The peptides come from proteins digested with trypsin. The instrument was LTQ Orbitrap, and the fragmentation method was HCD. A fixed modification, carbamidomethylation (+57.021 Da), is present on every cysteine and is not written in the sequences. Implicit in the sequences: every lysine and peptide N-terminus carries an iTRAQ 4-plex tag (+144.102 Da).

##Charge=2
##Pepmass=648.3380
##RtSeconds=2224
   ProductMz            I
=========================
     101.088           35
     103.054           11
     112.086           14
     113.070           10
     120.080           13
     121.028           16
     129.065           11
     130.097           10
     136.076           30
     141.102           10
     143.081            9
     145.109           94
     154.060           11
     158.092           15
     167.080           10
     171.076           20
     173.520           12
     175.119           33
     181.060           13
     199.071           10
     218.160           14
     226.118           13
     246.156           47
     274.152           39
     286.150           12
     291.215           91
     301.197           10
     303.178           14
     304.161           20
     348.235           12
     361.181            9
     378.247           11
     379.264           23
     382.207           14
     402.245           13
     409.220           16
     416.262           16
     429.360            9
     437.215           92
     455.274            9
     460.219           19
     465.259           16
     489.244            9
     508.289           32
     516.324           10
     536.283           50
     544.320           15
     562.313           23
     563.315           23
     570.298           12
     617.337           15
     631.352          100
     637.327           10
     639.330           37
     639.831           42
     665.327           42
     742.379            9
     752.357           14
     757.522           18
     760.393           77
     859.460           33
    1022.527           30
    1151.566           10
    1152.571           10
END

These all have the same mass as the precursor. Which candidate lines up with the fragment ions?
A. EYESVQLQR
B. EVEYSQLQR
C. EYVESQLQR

C, i.e. EYVESQLQR. Ion types: b and y; matched: 9 for A, 9 for B and 13 for C.

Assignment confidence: 0.99
Explained peaks:
- 112.086: Imm-R-NH3
- 136.076: Imm-Y
- 145.109: intact tag
- 158.092: y1-NH3
- 175.119: y1
- 246.156: a1
- 274.152: b1
- 286.150: y2-NH3
- 303.178: y2
- 409.220: a2
- 416.262: y3
- 437.215: b2
- 508.289: a3
- 536.283: b3
- 544.320: y4
- 631.352: y5
- 637.327: a4
- 639.330: precursor-H2O(2+)
- 639.831: precursor-NH3(2+)
- 665.327: b4
- 742.379: y6-H2O
- 752.357: b5
- 760.393: y6
- 859.460: y7
- 1022.527: y8